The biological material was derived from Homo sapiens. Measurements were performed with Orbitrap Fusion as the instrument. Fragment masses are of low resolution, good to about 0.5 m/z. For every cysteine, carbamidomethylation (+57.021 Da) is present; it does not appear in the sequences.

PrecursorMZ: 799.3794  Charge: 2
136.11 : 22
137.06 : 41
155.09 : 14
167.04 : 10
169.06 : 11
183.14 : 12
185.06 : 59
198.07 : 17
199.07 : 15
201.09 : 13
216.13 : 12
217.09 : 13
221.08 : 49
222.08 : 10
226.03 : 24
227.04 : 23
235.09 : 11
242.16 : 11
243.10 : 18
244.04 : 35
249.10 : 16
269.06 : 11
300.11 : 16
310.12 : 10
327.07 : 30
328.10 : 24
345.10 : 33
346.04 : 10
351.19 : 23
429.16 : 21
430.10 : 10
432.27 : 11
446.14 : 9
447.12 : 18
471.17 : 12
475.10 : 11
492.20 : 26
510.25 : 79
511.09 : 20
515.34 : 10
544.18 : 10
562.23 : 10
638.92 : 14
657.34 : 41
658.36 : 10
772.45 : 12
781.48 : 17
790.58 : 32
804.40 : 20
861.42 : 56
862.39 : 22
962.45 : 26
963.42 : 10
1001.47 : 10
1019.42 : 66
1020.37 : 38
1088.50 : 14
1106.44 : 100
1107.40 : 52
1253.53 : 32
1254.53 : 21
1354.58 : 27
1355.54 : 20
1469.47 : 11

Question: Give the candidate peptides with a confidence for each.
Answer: QDTFSGTGFFPLDR[Label:13C(6)15N(4)] [firm]

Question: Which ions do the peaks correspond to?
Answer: 167.04 y1-H2O; 185.06 y1; 216.13 a2; 226.03 b2-H2O; 244.04 b2; 300.11 y2; 327.07 b3-H2O; 345.10 b3; 475.10 b4-NH3; 492.20 b4; 510.25 y4; 511.09 y4 M+1; 562.23 b5-NH3; 657.34 y5; 658.36 y5 M+1; 790.58 p-H2O 2+; 804.40 y6; 861.42 y7; 862.39 y7 M+1; 962.45 y8; 963.42 y8 M+1; 1001.47 y9-H2O; 1019.42 y9; 1020.37 y9 M+1; 1088.50 b10 or y10-H2O; 1106.44 y10; 1107.40 y10 M+1; 1253.53 y11; 1254.53 y11 M+1; 1354.58 y12; 1355.54 y12 M+1

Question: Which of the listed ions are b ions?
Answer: b2, b3 and b4.

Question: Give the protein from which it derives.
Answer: Ubiquitin carboxyl-terminal hydrolase 15 (USP15, Q9Y4E8), residues 933 to 946.